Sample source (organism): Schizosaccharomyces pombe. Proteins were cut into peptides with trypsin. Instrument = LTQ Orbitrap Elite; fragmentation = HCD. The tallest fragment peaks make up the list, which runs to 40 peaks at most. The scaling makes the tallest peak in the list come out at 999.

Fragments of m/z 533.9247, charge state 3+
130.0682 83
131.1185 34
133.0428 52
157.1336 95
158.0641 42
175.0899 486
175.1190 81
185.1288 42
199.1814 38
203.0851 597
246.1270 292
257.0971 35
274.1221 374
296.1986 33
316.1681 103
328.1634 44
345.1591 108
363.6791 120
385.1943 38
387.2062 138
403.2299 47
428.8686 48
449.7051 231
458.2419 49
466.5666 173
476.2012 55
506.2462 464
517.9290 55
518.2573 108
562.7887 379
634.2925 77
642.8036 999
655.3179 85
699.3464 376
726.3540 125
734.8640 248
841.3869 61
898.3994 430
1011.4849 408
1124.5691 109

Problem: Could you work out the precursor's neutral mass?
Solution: 1598.752 Da, found by subtracting 1.00728 from the m/z and multiplying the difference by 3.

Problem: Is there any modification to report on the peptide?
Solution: Yes. Modification entry: carbamidomethylation on C4.

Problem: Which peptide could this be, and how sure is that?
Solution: MAIC[Carbamidomethyl]ILGDAHDLDR
Estimated confidence: firm

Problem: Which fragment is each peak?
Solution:
- y1, 175.12
- y3, 403.23
- y4, 518.26
- y5, 655.32
- y5++, 328.16
- y6, 726.35
- y6++, 363.68
- y7, 841.39
- y8, 898.40
- y8++, 449.71
- y9, 1011.48
- y9++, 506.25
- y10, 1124.57
- y10++, 562.79
- y11++, 642.80
- y11+++, 428.87
- y12++, 699.35
- y12+++, 466.57
- y13++, 734.86
- b2, 203.09
- b3, 316.17
- b4, 476.20
- y11-NH3++, 634.29
- a2, 175.09
- internal AI-CO, 157.13
- internal AI, 185.13
- internal IC[Carbamidomethyl]-CO, 246.13
- internal IC[Carbamidomethyl], 274.12
- internal AIC[Carbamidomethyl], 345.16
- internal IC[Carbamidomethyl]I, 387.21
- internal AIC[Carbamidomethyl]I, 458.24
- immonium C(cam), 133.04